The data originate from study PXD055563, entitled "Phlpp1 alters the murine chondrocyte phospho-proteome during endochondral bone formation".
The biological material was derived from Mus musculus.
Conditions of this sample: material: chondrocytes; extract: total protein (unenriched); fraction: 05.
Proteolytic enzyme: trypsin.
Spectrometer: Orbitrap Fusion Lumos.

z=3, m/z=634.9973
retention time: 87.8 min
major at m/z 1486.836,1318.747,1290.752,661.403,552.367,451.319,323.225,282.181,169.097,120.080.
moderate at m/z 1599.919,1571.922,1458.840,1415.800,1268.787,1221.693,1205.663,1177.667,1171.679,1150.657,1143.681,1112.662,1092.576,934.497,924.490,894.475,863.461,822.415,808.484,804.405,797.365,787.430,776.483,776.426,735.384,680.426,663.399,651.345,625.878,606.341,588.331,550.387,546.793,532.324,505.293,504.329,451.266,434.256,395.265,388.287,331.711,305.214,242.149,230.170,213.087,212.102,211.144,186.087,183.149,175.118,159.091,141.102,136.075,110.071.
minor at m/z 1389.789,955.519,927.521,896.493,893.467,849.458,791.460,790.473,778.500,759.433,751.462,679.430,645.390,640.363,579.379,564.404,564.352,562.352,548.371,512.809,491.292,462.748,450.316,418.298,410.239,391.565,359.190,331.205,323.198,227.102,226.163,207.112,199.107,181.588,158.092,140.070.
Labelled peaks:
y(1): 175.118
y(3): 451.266
y(4): 564.352
y(5): 661.403
y(5)(2+): 331.205
y(6): 776.426
y(7): 863.461
y(8): 934.497
b(1): 434.256
b(2): 505.293
b(3): 606.341
b(4): 735.384
b(5): 822.415
y(1)-NH3: 158.092
b(3)-H2O: 588.331
b(5)-H2O: 804.405
imm(F): 120.080
imm(Y): 136.075
intact tag: 305.214
Assignment: (+304.21)-EATESFASDPILYR (secure, 99%)
Modifications: a TMTpro tag on the N-terminus
Formula: C79[13C]7H132N18[15N]2O28
Monoisotopic mass: 1901.9695 Da
Intensity explained: 23%
Cleavages seen: 12 of 13
Protein match: Pyruvate kinase PKM (Pkm, P52480)
Species: Mus musculus
Measured neutral mass: 1901.970 Da